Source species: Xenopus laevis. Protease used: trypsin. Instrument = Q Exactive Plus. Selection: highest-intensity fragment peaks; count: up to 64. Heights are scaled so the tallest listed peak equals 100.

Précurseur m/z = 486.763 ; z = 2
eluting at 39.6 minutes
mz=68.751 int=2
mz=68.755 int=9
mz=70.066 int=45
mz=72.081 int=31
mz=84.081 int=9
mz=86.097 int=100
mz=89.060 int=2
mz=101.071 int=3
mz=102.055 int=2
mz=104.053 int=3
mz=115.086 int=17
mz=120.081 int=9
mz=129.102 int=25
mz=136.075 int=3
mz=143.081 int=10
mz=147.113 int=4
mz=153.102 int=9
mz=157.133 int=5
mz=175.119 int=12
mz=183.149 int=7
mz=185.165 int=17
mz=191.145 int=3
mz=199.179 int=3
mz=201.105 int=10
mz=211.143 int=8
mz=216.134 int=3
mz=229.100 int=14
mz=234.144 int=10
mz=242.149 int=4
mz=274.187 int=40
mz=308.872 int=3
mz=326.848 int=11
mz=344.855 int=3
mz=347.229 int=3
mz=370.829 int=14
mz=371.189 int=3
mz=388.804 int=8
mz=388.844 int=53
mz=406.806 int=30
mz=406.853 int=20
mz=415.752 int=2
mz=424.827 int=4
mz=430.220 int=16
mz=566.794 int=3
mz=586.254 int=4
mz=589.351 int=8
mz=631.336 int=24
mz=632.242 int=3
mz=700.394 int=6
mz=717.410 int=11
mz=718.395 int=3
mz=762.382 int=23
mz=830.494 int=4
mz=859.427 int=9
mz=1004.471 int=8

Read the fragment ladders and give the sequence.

With m/z 486.763 and charge 2+, the precursor has a neutral mass of 971.511 Da.

For the y series, read from the C-terminus and start from water plus a proton (19.018):
y1 175.119: +156.101 = R
y2 274.187: +99.068 = V
y? 631.336: +357.149 = an unresolved gap
y? 762.382: +131.046 = M
y? 859.427: +97.045 = P
How far from the last y ion to MH+? 113.09 = L/I

Combined: LPM[357.149]VR. These steps give only the mass of each gap. Mass does not tell L from I, so L stands for either.

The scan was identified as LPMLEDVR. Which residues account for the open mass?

The gap of 357.149 is LED, calculated 357.154.
Calculated mass 971.511 Da; observed 971.511 Da.

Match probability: 95%
Peak assignments: imm(L/I) = 86.10 | imm(P) = 70.07 | y2 = 274.19 | imm(V) = 72.08 | y5 = 631.34 | y6 = 762.38 | y7++ = 430.22 | internal-PM = 229.10 | y1 = 175.12 | internal-PM-CO = 201.11 | y7 = 859.43 | b2 = 211.14 | a2 = 183.15 | internal-PMLED = 586.25 | imm(M) = 104.05 | imm(E) = 102.06